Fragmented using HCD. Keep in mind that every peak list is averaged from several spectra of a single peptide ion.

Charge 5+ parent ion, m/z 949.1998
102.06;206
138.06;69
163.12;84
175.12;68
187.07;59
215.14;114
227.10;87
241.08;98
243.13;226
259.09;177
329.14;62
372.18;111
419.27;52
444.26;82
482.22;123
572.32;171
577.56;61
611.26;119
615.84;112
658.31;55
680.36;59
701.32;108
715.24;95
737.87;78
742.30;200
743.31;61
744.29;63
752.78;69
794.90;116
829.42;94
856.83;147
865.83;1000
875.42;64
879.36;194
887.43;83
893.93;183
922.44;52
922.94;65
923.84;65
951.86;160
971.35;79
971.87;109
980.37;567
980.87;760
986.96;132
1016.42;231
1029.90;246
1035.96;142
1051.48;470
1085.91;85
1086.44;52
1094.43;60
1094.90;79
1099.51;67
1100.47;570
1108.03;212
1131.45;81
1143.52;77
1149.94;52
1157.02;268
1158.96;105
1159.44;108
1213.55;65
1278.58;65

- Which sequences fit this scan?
  1. [+144.1021]-EGIQWEAK[+144.1021]EDNS[+79.9663]EGEEILEEVGGDPEEEDDHHMEFC[+57.0215]R | secure

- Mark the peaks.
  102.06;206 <imm. E>
138.06;69 <?>
163.12;84 <?>
175.12;68 <y1>
187.07;59 <int EG>
215.14;114 <int EI-CO>
227.10;87 <int PE>
241.08;98 <int EE-H2O>
243.13;226 <int EI>
259.09;177 <int EE>
329.14;62 <int VGGD>
372.18;111 <int EEI>
419.27;52 <?>
444.26;82 <b3>
482.22;123 <y3>
572.32;171 <b4>
577.56;61 <y13+++>
611.26;119 <y4>
615.84;112 <b8++>
658.31;55 <?>
680.36;59 <b9++>
701.32;108 <?>
715.24;95 <int PEEEDD>
737.87;78 <b10++>
742.30;200 <y5>
743.31;61 <y5 isotope>
744.29;63 <?>
752.78;69 <y11++>
794.90;116 <b11++>
829.42;94 <b12-H3PO4++>
856.83;147 <y13-H2O++>
865.83;1000 <y13++>
875.42;64 <?>
879.36;194 <y6>
887.43;83 <b6>
893.93;183 <b13-H3PO4++>
922.44;52 <b14-H3PO4++>
922.94;65 <b14-H3PO4++ isotope>
923.84;65 <?>
951.86;160 <y15++>
971.35;79 <?>
971.87;109 <?>
980.37;567 <y16++>
980.87;760 <y16++ isotope>
986.96;132 <b15-H3PO4++>
1016.42;231 <y7>
1029.90;246 <y17++>
1035.96;142 <b15++>
1051.48;470 <b16-H3PO4++>
1085.91;85 <y18-NH3++>
1086.44;52 <?>
1094.43;60 <?>
1094.90;79 <?>
1099.51;67 <?>
1100.47;570 <b16++>
1108.03;212 <b17-H3PO4++>
1131.45;81 <y8>
1143.52;77 <?>
1149.94;52 <y19-H2O++>
1157.02;268 <b17++>
1158.96;105 <?>
1159.44;108 <?>
1213.55;65 <b18++>
1278.58;65 <?>

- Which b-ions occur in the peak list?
  b3, b4, b6, b8, b9, b10, b11, b15, b16, b17 and b18.

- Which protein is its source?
  Chromodomain-helicase-DNA-binding protein 4 (Chd4, Q6PDQ2), residues 410 to 446.